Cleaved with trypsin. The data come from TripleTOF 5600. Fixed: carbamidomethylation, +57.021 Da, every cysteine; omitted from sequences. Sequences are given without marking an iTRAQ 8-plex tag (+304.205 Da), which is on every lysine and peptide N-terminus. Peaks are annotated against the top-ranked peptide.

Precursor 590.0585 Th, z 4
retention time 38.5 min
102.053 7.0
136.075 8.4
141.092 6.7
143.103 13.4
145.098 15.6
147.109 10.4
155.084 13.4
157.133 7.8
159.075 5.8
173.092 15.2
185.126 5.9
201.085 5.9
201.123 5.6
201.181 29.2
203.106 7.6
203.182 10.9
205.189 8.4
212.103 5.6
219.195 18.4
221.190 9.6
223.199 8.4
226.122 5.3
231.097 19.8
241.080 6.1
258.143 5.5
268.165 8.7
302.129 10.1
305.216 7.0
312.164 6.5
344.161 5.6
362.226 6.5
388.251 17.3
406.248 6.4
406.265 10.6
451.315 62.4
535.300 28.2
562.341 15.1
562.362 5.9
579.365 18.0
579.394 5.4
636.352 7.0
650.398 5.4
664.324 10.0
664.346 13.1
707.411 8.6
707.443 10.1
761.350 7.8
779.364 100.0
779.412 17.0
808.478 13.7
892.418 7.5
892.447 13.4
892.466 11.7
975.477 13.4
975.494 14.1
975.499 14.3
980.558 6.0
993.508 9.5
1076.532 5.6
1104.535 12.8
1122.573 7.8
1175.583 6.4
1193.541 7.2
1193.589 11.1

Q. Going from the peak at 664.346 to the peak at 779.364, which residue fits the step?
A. The separation is 115.018, consistent with aspartate (D) at residue mass 115.027.

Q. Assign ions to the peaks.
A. y1 +K (451.315) | y2 +Q (579.365) | y3 +A (650.398) | y4 +G (707.443) | y5 +T (808.478) | y7 +TA (980.558) | b1 +T (406.265) | b2 +E (535.300) | b3 +E (664.346) | b4 +D (779.364) | b5 +L (892.447) | b6 +T (993.508) | b7 +E (1122.573) | b8 +A (1193.589) | y2-NH3 (562.341) | b4-H2O (761.350) | b6-H2O (975.494) | b7-H2O (1104.535) | b8-H2O (1175.583) | a3 (636.352) | internal AT-CO (145.098) | internal AT-H2O (155.084) | internal AI-CO (157.133) | internal TG (159.075) | internal AT (173.092) | internal AI (185.126) | internal EA (201.085) | internal TE-CO (203.106) | internal TE (231.097) | internal TEA (302.129) | imm. E (102.053) | cleaved tag (305.216)

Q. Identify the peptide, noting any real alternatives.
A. TEEDLTEAIATATGAQK
Estimated probability: 0.99
Other candidates: none

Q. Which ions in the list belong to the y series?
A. y1, y2, y3, y4, y5 and y7.

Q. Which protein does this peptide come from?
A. pyruvate decarboxylase (Ahy_A10g051169, A0A445BBS5), residues 521 to 537; number of other genes with the same peptide: 2.

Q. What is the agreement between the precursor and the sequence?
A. Calculation gives m/z 590.0719, hence an error of -22.6 ppm.

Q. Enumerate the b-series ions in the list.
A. b1, b2, b3, b4, b5, b6, b7 and b8.